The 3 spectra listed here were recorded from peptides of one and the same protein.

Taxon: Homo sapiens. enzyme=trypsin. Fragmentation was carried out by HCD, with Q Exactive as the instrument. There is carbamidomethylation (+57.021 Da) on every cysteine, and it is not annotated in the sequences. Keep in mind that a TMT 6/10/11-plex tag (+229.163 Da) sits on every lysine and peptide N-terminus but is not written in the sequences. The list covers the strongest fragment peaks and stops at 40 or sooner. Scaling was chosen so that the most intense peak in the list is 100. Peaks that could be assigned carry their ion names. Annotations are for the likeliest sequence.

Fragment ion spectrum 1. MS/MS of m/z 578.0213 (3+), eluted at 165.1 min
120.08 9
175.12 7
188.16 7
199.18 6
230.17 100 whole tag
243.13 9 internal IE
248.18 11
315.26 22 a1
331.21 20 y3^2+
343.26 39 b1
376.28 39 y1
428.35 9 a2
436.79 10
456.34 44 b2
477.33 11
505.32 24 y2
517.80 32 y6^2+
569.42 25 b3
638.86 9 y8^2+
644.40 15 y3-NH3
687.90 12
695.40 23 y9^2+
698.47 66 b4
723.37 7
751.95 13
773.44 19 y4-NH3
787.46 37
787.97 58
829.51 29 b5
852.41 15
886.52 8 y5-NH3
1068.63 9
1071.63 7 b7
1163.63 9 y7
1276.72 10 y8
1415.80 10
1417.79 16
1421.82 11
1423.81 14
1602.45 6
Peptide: LIIEMLEREK, 99%

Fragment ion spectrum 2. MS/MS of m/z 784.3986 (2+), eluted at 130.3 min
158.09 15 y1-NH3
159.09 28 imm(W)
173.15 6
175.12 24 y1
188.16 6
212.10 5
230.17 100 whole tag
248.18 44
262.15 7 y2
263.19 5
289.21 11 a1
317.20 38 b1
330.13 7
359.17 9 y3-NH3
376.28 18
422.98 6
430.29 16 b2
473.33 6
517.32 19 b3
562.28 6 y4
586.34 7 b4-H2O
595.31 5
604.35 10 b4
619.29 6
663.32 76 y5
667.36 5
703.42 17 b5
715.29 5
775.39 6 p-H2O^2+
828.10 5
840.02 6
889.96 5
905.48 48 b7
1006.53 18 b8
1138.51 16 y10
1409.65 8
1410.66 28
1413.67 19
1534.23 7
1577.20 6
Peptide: SLSSVSDTWNSR, 99%

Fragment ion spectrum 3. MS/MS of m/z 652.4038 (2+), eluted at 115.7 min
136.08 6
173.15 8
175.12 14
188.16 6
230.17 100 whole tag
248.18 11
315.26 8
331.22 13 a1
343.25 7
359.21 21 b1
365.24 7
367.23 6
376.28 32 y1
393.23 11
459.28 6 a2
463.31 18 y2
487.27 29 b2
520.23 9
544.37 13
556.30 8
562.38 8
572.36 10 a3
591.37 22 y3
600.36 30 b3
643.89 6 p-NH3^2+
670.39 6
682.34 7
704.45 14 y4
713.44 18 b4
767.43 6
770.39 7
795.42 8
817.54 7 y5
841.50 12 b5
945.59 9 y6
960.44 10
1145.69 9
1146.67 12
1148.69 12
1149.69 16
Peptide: EQLIQSK, 99%

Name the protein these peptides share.
Microtubule-actin cross-linking factor 1, isoforms 1/2/3/4/5 (MACF1, Q9UPN3).